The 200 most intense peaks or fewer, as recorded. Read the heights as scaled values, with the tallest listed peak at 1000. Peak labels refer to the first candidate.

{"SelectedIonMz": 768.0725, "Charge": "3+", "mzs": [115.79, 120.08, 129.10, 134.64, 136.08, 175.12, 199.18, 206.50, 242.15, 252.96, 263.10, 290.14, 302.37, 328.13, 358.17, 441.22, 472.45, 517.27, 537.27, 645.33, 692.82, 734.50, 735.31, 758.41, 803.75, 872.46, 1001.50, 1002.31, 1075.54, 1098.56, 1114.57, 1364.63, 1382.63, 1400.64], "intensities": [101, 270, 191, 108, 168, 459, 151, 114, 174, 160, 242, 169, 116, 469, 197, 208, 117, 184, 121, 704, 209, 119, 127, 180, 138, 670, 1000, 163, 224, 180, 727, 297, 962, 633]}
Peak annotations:
Imm-F	120.08
y1	175.12
int IQ	242.15
b2	263.10
y2	290.14
y4	517.27
y5	645.33
y6	758.41
y7	872.46
y8	1001.50
b10	1075.54
y9	1114.57
Possible identities:
#1 FDVNTSAIQVLIENIQNLDR - secure
Modified residues: none
Molecular formula: C100H164N28O34
Monoisotopic mass: 2301.1965 Da
Precursor mass error: -0.3 ppm
Backbone bonds with an ion: 10 of 19
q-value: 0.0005
Order not shown by the fragments: F1-D2, V3-V10, N17-L18

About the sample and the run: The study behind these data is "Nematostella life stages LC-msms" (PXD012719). This one is from Nematostella vectensis. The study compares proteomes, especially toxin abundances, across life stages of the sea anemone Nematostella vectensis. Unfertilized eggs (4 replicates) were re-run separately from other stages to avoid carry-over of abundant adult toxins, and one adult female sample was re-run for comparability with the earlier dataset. Enzyme: trypsin. The experiment used Q Exactive as its mass spectrometer. The peak lists were processed by MaxQuant, which moves fragments of known charge to their 1+ m/z.